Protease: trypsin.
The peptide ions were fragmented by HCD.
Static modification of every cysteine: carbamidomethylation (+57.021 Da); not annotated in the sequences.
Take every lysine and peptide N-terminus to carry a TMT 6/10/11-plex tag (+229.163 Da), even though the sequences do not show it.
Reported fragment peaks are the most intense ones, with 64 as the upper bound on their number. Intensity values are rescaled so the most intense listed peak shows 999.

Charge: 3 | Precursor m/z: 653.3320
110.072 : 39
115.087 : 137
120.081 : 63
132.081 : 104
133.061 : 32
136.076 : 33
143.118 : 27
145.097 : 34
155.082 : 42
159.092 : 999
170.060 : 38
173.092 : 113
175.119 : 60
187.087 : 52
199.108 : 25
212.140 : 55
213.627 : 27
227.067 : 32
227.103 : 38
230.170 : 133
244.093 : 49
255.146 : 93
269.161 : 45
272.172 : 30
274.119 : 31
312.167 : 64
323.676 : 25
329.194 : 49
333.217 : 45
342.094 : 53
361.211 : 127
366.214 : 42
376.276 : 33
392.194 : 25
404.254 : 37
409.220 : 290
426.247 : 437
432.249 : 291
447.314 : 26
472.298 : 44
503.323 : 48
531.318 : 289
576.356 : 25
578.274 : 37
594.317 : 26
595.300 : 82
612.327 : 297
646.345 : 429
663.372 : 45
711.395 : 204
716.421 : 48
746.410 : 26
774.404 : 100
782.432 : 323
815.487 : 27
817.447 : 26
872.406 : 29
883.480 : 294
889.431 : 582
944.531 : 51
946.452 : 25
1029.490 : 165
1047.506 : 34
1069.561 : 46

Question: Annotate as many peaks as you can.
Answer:
int TA-CO	145.097
int PG	155.082
Imm-W	159.092
int TA	173.092
y1	175.119
y4^2	213.627
cleaved tag	230.170
int DQ	244.093
y2-NH3	255.146
y2	272.172
y3-NH3	312.167
y3	329.194
a1	333.217
b1	361.211
a2	404.254
y4-NH3	409.220
y4	426.247
b2	432.249
a3	503.323
b3	531.318
y5-NH3	595.300
y5	612.327
b4	646.345
y6	711.395
a5	746.410
b5	774.404
y7	782.432
b6-NH3	872.406
y8	883.480
b6	889.431
y9	1069.561

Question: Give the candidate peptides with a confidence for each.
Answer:
1. MAVDQDWTAVWPGPR - 0.99

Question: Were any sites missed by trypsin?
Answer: Zero.

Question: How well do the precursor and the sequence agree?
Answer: The expected m/z is 653.3312, making the error +1.2 ppm.

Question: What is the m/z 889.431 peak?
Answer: The peak at m/z 889.431 is b6: the first 6 residues (MAVDQD), charge 1+.

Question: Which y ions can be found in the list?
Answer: y1, y2, y3, y4, y5, y6, y7, y8 and y9.